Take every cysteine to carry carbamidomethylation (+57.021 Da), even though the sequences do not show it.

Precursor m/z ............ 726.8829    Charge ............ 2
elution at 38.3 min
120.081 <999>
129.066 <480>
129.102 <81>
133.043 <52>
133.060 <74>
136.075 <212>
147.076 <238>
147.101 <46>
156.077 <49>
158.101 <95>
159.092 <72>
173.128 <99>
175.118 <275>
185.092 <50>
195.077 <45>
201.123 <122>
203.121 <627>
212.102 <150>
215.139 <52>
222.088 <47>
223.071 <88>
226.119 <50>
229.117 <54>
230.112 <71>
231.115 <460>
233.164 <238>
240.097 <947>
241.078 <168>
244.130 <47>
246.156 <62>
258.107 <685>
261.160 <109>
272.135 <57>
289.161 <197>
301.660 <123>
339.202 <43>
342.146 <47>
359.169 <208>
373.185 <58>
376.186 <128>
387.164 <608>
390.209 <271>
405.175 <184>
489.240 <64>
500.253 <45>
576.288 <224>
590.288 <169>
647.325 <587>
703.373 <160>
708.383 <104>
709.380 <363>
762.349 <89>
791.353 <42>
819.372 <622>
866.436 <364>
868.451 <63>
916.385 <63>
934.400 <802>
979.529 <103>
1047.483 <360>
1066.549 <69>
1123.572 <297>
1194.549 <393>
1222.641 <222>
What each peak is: y1 (175.118); y2 (289.161); y4 (489.240); y5 (590.288); y6 (703.373); y7 (866.436); y9 (1066.549); y10 (1123.572); y11 (1222.641); b2 (231.115); y2-17 (272.135); a2 (203.121); VGS-18 internal (226.119); VGS internal (244.130); imm Y (136.075)
Ranking: {"MVVGSIYITAENR": "very high, 99%"}
Modifications: none; Intensity explained: 23%; Cleavages seen: 9 of 12; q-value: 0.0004; Protein's organism: Mus musculus; Precursor neutral mass: 1451.751 Da; Peptide ends: one end was not made by the enzyme

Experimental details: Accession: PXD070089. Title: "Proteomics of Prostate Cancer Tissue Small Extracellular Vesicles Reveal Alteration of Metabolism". Sample from Mus musculus. The study compares the proteome of small extracellular vesicles isolated from orthotopic prostate tumours in nude mice with those from normal prostate tissue, to find metabolic changes linked to prostate cancer. Tumours came from implanted luciferase-labelled prostate cancer cells, and tissues were harvested after four weeks. The sample: material: prostate tissue small extracellular vesicles; extract: ultracentrifugation with iodixanol density cushion. The peptides result from digestion with trypsin. Recorded with HCD fragmentation (instrument: Q Exactive HF).